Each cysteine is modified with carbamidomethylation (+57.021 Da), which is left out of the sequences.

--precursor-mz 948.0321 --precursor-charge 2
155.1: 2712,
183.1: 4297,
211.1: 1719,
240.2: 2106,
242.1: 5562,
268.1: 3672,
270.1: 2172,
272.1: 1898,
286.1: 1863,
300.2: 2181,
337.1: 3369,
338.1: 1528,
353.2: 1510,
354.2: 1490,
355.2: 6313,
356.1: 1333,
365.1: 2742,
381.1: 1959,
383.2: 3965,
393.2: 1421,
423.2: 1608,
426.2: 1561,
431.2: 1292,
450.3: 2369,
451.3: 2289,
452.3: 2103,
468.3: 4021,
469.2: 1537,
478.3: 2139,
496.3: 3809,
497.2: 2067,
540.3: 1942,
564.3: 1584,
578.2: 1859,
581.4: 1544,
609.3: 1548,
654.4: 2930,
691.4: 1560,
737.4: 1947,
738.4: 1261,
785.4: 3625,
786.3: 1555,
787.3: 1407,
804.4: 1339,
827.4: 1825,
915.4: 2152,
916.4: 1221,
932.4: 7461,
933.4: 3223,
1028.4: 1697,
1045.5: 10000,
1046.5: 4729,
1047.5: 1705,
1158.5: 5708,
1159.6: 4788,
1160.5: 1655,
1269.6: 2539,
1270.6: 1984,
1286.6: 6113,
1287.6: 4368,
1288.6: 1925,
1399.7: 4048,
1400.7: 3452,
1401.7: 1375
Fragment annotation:
155.1  y1
211.1  b2-H2O
242.1  y2
268.1  b3-H2O
286.1  b3
355.2  y3
356.1  y3 iso1
365.1  b4-H2O
383.2  b4
426.2  y4
478.3  b5-H2O
496.3  b5
540.3  y5
581.4  a6
609.3  b6
654.4  y6
737.4  b7
785.4  y7
786.3  y7 iso1
915.4  y8-NH3
916.4  y8-NH3 iso1
932.4  y8
933.4  y8 iso1
1045.5  y9
1046.5  y9 iso1
1158.5  y10
1159.6  y10 iso1
1269.6  y11-NH3
1270.6  y11-NH3 iso1
1286.6  y11
1287.6  y11 iso1
1399.7  y12
1400.7  y12 iso1
First choice: LDGPILQILFMNNAISK(+8) - 99%
Precursor mass error: +1.0 ppm
Intensity explained: 65%
Bond coverage: 14 of 16
Protein match: Zinc finger CCHC domain-containing protein 8 (ZCCHC8, Q6NZY4)
Residues: 90-106

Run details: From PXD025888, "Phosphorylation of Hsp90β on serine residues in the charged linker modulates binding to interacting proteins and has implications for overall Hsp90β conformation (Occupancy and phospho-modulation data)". The sample was prepared from Homo sapiens. The instrument in this experiment was Orbitrap Fusion. Fragment m/z values are accurate only to about 0.5.